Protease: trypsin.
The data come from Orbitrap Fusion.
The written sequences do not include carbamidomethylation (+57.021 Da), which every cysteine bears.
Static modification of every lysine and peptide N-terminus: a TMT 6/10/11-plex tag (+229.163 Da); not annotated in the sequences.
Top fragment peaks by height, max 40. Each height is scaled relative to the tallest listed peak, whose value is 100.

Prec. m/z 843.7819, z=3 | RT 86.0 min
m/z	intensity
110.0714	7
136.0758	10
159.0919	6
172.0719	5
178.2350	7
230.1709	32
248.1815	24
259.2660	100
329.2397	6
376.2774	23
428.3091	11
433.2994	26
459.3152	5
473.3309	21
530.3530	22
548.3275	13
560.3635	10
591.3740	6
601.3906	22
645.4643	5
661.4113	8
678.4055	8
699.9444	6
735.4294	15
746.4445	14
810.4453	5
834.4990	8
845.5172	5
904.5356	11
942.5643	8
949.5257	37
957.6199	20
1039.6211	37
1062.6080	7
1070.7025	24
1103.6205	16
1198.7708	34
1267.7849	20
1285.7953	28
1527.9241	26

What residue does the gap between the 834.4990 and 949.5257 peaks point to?
For a gap of 115.0267, the match is aspartate (D), with residue mass 115.0269.

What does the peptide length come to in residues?
18 residues long.

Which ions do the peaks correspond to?
1039.6211 = y7-CH4SO; 949.5257 = b7; 230.1709 = whole tag; 376.2774 = y1; 1103.6205 = y7; 735.4294 = b5; 746.4445 = y4-CH4SO; 428.3091 = b2; 136.0758 = Y immonium; 560.3635 = y3-CH4SO; 942.5643 = y6-CH4SO; 834.4990 = b6; 678.4055 = b4; 1062.6080 = b8; 329.2397 = b1; 159.0919 = W immonium; 591.3740 = b3; 459.3152 = y2-CH4SO; 810.4453 = y4; 845.5172 = y5-CH4SO

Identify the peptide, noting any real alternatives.
VVYSGVDLNSYPPVWTM[Oxidation]K
ID confidence: 0.90
Close rivals: none in contention

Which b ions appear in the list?
b1, b2, b3, b4, b5, b6, b7 and b8.

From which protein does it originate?
Putative glycosyltransferase YtcC (ytcC, O34413), residues 157 to 174.

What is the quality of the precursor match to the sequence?
Error in ppm: -6.0 (calculated m/z 843.7870).